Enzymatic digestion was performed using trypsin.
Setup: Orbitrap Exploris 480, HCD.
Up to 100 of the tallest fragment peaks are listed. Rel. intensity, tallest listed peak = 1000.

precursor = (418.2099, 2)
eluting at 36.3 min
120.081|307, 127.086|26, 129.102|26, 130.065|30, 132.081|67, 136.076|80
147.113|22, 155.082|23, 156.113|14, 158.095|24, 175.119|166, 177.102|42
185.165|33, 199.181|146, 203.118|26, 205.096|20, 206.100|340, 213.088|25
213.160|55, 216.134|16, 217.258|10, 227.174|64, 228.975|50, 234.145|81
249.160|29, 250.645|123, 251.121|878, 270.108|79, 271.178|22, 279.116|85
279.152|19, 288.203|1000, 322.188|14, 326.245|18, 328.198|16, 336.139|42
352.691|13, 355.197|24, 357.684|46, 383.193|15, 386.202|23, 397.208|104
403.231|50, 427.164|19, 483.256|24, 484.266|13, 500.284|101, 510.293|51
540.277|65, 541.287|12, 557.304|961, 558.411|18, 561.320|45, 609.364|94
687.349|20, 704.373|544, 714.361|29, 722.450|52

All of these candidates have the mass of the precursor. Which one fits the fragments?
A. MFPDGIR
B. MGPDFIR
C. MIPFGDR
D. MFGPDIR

D

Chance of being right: 99%
Interpreted peaks: 175.119 y(1) +R, 288.203 y(2) +I, 403.231 y(3) +D, 500.284 y(4) +P, 250.645 y(4)++, 557.304 y(5) +G, 279.152 y(5)++, 704.373 y(6) +F, 352.691 y(6)++, 279.116 b(2) +MF, 336.139 b(3) +G, 158.095 y(1)-NH3, 271.178 y(2)-NH3, 386.202 y(3)-NH3, 483.256 y(4)-NH3, 540.277 y(5)-NH3, 687.349 y(6)-NH3, 251.121 a(2), 127.086 GP-CO internal, 155.082 GP internal, 177.102 FG-CO internal, 205.096 FG internal, 213.088 PD internal, 270.108 GPD internal, 383.193 GPDI internal, 120.081 immonium F